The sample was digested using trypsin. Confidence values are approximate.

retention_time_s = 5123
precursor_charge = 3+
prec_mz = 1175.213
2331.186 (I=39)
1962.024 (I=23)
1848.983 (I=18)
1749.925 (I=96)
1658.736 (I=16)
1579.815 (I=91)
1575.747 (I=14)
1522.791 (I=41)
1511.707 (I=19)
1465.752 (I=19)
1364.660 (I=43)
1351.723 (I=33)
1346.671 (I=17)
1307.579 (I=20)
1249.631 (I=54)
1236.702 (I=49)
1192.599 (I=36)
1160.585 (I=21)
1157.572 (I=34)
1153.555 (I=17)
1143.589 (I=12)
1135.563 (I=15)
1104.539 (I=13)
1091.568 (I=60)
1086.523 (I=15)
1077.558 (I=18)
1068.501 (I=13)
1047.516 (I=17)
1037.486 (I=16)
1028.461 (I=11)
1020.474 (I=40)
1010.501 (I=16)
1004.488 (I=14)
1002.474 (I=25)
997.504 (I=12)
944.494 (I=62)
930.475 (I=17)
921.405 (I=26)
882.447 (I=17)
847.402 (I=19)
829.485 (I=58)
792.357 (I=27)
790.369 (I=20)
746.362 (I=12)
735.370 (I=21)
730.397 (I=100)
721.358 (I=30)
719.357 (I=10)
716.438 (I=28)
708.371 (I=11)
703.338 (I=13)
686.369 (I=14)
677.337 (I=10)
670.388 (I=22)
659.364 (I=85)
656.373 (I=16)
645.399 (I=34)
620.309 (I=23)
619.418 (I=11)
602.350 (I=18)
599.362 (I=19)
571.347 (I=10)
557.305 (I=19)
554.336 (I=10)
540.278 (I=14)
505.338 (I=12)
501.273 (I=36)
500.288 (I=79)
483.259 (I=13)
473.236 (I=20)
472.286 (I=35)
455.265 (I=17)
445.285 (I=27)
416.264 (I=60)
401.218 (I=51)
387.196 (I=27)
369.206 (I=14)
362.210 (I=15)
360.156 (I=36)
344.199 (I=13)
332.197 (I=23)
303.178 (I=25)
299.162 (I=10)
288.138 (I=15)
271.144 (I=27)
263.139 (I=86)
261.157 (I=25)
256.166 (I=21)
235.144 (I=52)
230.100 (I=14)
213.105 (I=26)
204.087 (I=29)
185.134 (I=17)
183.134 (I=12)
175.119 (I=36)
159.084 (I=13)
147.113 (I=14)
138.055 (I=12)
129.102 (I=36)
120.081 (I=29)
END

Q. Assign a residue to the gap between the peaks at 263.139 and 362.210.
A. The gap is 99.071, which matches valine (V), residue mass 99.068.

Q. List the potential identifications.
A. VYVPDFLFGDEVGNDVVM[+15.9949]M[+15.9949]DGTFDVAGWLQR
Probability correct: 0.99

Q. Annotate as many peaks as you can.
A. y1 +R at 175.119, y2 +Q at 303.178, y3 +L at 416.264, y4 +W at 602.350, y5 +G at 659.364, y6 +A at 730.397, y8 +DV at 944.494, y9 +F at 1091.568, y10 +T at 1192.599, y11 +G at 1249.631, y12 +D at 1364.660, y13 +M[+15.9949] at 1511.707, y14 +M[+15.9949] at 1658.736, b2 +VY at 263.139, b3 +V at 362.210, b6 +PDF at 721.358, b10 at 1153.555, y12-18 at 1346.671, b3-18 at 344.199, b6-18 at 703.338, b10-18 at 1135.563, a2 at 235.144, internal-PDF at 360.156, internal-PDFLF at 620.309, immonium F at 120.081

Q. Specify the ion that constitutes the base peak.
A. Identity of m/z 730.397: y6 - the last 6 residues (AGWLQR), charge 1+.

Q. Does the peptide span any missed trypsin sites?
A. Zero.

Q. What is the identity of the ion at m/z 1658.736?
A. m/z 1658.736 represents y14, namely the last 14 residues (MMDGTFDVAGWLQR), charge 1+.

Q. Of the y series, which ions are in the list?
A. y1, y2, y3, y4, y5, y6, y8, y9, y10, y11, y12, y13 and y14.